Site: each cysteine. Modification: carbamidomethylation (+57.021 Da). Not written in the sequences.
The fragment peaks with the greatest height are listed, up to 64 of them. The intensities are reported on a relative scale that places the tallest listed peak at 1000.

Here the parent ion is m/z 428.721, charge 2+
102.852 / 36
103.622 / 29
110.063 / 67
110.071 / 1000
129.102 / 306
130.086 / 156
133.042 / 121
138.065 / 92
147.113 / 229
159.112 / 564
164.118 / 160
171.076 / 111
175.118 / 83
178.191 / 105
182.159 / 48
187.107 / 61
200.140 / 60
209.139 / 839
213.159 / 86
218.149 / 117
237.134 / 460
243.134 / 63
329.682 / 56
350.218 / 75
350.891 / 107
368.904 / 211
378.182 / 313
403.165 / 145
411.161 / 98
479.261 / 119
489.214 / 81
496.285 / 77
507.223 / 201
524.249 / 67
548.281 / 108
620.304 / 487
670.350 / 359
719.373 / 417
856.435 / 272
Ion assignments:
mz,ion
110.071,imm. H
129.102,y1-H2O+
130.086,y1-NH3+
133.042,imm. C(cam)
147.113,y1+
200.140,y2-H2O+
209.139,a2+
213.159,internal-VI
218.149,y2+
237.134,b2+
243.134,internal-IE
350.218,b3+
378.182,y3+
403.165,internal-IEC
479.261,b4+
489.214,y4-H2O+
507.223,y4+
620.304,y5+
719.373,y6+
856.435,prec+
Call: HVIECAK, 0.99
Modified residues: only the fixed ones
Elemental formula: C36H61N11O11S
Theoretical neutral mass: 855.4273 Da
Matched intensity: 69%
Precursor neutral mass: 855.427 Da

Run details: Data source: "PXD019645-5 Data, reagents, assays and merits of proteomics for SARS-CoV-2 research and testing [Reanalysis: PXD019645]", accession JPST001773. Protease used: trypsin. The instrument in this experiment was Orbitrap Fusion Lumos.